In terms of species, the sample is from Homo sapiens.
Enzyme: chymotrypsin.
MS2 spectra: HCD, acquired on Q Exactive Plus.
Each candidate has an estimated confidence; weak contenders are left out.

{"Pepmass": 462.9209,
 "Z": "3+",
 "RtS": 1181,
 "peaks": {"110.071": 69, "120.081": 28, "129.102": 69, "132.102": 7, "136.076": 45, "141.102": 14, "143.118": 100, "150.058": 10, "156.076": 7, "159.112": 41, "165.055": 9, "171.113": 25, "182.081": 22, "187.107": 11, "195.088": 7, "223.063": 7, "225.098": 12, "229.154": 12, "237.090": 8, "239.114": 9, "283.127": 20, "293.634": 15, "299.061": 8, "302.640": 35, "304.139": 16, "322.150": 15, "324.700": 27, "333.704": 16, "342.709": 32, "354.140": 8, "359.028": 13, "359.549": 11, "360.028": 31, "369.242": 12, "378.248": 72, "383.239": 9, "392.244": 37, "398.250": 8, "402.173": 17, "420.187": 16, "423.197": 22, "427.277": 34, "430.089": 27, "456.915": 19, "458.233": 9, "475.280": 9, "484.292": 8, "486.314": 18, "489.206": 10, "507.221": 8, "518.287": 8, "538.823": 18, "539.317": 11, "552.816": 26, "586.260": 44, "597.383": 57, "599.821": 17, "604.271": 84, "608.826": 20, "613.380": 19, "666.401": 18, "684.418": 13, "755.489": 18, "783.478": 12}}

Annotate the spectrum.
y1	182.08
y2	283.13
y3	420.19
y4	507.22
y5	604.27
y5(2+)	302.64
y11(2+)	608.83
b2	171.11
b4	398.25
b6	597.38
b7	684.42
b7(2+)	342.71
b8	783.48
b8(2+)	392.24
b10(2+)	484.29
b11(2+)	552.82
y3-18	402.17
y4-18	489.21
y5-18	586.26
y5-18(2+)	293.63
y11-18(2+)	599.82
b7-18	666.40
b7-18(2+)	333.70
b8-18(2+)	383.24
b10-18(2+)	475.28
a2	143.12
a8	755.49
precursor-18(3+)	456.92
int. SV-28	159.11
int. SV	187.11
int. SH	225.10
int. HT	239.11
int. PSH-18	304.14
int. PSH	322.15
int. PSHT	423.20
int. ARAK	427.28
imm(H)	110.07
imm(Y)	136.08

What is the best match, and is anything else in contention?
GLARAKSVPSHTY, 99%

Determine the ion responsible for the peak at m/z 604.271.
The peak at m/z 604.271 is the ion y5, which here means the last 5 residues (PSHTY), charge 1+.